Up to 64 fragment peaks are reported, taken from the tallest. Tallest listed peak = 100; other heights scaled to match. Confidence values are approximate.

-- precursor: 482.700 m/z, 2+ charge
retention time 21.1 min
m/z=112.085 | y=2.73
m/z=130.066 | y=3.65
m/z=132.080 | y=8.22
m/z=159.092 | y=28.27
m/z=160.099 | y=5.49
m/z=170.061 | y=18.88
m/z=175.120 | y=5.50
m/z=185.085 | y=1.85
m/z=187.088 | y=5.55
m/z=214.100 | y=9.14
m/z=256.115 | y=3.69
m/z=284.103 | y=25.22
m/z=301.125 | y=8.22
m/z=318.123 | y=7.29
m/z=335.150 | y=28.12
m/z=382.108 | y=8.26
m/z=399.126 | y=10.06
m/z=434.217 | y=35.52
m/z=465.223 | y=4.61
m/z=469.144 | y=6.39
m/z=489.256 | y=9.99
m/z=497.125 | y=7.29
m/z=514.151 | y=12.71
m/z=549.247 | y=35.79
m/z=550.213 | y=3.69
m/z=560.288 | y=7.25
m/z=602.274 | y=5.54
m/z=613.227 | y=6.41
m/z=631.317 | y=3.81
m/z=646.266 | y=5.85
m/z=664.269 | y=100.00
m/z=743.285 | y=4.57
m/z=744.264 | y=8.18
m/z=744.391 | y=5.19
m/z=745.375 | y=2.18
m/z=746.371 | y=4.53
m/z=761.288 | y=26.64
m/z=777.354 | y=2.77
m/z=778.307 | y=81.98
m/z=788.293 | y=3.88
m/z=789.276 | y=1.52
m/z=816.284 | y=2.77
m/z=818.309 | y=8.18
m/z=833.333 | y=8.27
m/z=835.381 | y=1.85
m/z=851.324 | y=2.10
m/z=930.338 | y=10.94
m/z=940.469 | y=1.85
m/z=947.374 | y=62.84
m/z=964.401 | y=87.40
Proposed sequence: WNDDVC(+57.02)R 99%
Chemical formula: C39H57N13O14S | Bond coverage: 6 of 6
Peak annotations:
y5 664.269
y6 778.307
y4 549.247
y3 434.217
imm. W 159.092
y2 335.150
y6-NH3 761.288
b2-NH3 284.103
b4-NH3 514.151
b3-NH3 399.126
b2 301.125
y2-NH3 318.123
b5-NH3 613.227
y5-H2O 646.266
y1 175.120
imm. R-NH3 112.085

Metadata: The protein sample was treated with trypsin for digestion.